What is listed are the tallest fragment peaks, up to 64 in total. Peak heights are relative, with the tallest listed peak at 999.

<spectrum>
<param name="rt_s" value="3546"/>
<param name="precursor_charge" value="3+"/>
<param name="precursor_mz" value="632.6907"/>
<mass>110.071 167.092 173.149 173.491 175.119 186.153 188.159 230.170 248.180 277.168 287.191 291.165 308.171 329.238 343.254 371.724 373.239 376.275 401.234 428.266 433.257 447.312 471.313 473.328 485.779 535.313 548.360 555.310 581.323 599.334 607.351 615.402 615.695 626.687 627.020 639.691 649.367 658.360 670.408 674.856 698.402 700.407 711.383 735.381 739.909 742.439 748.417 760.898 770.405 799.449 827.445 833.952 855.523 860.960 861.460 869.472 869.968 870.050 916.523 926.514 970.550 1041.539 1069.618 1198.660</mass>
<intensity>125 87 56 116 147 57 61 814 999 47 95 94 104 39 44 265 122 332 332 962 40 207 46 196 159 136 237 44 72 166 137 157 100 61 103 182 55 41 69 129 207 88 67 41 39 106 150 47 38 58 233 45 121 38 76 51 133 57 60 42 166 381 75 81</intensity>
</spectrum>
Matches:
  (+229.16)-GNPTVEVDLH(+57.02)TAK(+229.16) - 0.90
PTMs: a TMT 6/10/11-plex tag on the N-terminus, carbamidomethylation on H10 and a TMT 6/10/11-plex tag on K13 | Elemental formula: C77[13C]8H140N20[15N]2O26 | Theoretical neutral mass: 1895.0518 Da | Precursor error: -0.8 ppm | Intensity explained: 65% | Bond coverage: 11 of 12 | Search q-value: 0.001
Interpreted peaks:
mz,ion
376.275,y1
447.312,y2
548.360,y3
742.439,y4
371.724,y4(2+)
855.523,y5
428.266,y5(2+)
970.550,y6
485.779,y6(2+)
1069.618,y7
535.313,y7(2+)
1198.660,y8
649.367,y9(2+)
748.417,y11(2+)
287.191,b1
401.234,b2
599.334,b4
698.402,b5
827.445,b6
926.514,b7
1041.539,b8
674.856,b10(2+)
760.898,b12(2+)
739.909,y11-17(2+)
581.323,b4-18
373.239,a2
670.408,a5
799.449,a6
626.687,parent-18(3+)
627.020,parent-17(3+)
308.171,internal LH(+57.02)
110.071,immonium H
230.170,cleaved tag

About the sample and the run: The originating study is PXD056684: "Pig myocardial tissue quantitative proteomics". Source organism: Sus scrofa domesticus. The sample: strain: Large White; material: myocardial tissue. Protease: trypsin. Instrument used: Orbitrap Fusion. Fragmentation used: HCD.